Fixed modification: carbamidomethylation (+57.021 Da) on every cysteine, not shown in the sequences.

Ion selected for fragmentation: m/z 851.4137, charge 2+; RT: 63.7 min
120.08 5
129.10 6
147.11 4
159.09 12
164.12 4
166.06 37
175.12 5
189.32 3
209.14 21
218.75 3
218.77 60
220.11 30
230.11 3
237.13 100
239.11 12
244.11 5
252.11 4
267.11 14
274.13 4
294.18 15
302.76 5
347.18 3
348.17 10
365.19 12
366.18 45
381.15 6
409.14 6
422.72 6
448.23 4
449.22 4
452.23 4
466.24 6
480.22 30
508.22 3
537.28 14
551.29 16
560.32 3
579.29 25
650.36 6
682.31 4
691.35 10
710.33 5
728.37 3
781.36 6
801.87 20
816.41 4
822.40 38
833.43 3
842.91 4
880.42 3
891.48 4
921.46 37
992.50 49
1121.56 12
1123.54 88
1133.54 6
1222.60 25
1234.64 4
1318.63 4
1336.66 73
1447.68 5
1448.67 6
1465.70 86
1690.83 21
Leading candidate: VHENVMAVMMNTLGR
Probability correct: 99%
Close rivals: -
Bonds covered: 11 of 14 | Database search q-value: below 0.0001 | Source protein: Ryanodine receptor (RyR, Q24498) | Protein positions: 2270-2284 | Taxon: Drosophila melanogaster | Observed mass: 1700.813 Da | Order not fixed by the main ion series: N11-G14
Assigned peaks:
120.08 5 ?
129.10 6 ?
147.11 4 ?
159.09 12 ?
164.12 4 ?
166.06 37 ?
175.12 5 y1
189.32 3 ?
209.14 21 a2
218.75 3 ?
218.77 60 ?
220.11 30 ?
230.11 3 ?
237.13 100 b2
239.11 12 int HE-CO
244.11 5 ?
252.11 4 ?
267.11 14 int HE
274.13 4 ?
294.18 15 ?
302.76 5 ?
347.18 3 ?
348.17 10 b3-H2O
365.19 12 ?
366.18 45 b3
381.15 6 int HEN
409.14 6 ?
422.72 6 ?
448.23 4 ?
449.22 4 ?
452.23 4 y8-H2O^2
466.24 6 ?
480.22 30 b4
508.22 3 ?
537.28 14 ?
551.29 16 a5
560.32 3 y5
579.29 25 b5
650.36 6 ?
682.31 4 ?
691.35 10 y6
710.33 5 b6
728.37 3 ?
781.36 6 b7
801.87 20 y14^2
816.41 4 ?
822.40 38 y7
833.43 3 ?
842.91 4 parent-NH3^2
880.42 3 b8
891.48 4 ?
921.46 37 y8
992.50 49 y9
1121.56 12 ?
1123.54 88 y10
1133.54 6 ?
1222.60 25 y11
1234.64 4 ?
1318.63 4 y12-H2O
1336.66 73 y12
1447.68 5 y13-H2O
1448.67 6 y13-NH3
1465.70 86 y13
1690.83 21 ?

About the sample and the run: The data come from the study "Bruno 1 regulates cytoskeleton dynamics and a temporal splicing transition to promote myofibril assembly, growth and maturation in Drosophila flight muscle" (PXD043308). Sample: Drosophila melanogaster. Sample conditions: material: flight muscle. Proteins were subjected to digestion with trypsin. Instrument: Q Exactive HF (fragmentation by HCD).